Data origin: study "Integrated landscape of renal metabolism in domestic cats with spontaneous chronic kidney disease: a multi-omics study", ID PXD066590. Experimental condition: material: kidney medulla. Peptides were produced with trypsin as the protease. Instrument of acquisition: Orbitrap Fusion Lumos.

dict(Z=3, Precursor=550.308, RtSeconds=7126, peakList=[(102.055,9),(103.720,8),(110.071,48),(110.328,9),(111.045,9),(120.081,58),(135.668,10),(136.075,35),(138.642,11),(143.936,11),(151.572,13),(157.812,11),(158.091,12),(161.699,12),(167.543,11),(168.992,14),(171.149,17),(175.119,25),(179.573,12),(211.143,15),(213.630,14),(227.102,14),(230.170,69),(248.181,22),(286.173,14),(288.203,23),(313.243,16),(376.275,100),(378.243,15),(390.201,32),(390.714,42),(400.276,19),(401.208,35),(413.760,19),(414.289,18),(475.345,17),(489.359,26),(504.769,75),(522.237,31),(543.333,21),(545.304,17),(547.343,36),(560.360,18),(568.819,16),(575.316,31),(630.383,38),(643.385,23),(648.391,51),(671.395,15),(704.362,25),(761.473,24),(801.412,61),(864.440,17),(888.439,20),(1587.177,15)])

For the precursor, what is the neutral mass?
That works out to 1647.902 Da: (m/z − 1.00728) × 3.

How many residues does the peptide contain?
The peptide has 13 residues.

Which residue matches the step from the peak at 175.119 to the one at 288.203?
The spacing of 113.084 matches leucine or isoleucine (L/I), whose residue mass is 113.084.

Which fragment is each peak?
175.12,y1
288.20,y2
575.32,y5
704.36,y6
801.41,y7
401.21,y7++
888.44,y8
400.28,b2
547.34,b3
648.39,b4
761.47,b5
158.09,y1-NH3
630.38,b4-H2O
102.06,immonium E
120.08,immonium F
230.17,tag ion

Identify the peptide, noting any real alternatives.
#1 (tmt)-GLFTISPETGEIR, near certain, 99%

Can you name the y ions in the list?
y1, y2, y5, y6, y7 and y8.

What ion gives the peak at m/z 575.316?
m/z 575.316 is assigned as y5, that is, the last 5 residues (TGEIR), charge 1+.

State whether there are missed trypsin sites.
Zero.

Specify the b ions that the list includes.
b2, b3, b4 and b5.